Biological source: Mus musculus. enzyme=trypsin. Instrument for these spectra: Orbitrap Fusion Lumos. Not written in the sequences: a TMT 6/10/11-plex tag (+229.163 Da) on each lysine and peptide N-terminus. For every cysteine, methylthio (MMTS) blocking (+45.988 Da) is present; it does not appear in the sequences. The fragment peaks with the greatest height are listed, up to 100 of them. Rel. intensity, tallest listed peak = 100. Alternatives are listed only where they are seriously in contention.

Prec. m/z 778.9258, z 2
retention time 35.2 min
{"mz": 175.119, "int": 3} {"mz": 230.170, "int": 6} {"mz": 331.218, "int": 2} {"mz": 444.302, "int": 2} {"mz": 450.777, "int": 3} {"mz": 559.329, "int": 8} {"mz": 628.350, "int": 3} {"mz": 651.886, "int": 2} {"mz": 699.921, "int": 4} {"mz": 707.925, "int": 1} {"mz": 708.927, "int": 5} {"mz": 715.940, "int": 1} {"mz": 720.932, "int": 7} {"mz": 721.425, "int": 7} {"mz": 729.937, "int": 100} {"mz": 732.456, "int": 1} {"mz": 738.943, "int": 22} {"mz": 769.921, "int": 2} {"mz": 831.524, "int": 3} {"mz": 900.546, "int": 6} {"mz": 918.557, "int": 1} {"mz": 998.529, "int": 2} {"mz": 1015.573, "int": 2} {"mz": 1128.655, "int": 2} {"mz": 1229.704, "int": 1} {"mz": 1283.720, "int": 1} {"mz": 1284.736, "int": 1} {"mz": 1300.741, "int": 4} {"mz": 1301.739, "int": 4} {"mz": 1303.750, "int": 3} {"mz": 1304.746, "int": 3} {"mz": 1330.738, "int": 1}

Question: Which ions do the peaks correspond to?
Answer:
mz,ion
175.119,y(1)
732.456,y(4)
831.524,y(5)
998.529,y(6)
331.218,b(1)
444.302,b(2)
559.329,b(3)
900.546,y(6)-H3PO4
450.777,y(6)-H3PO4++
1015.573,y(7)-H3PO4
1128.655,y(8)-H3PO4
628.350,b(4)-H3PO4
729.937,precursor-H3PO4++
769.921,precursor-H2O++
230.170,whole tag

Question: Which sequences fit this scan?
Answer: TLDS[Phospho]VAKER, very strong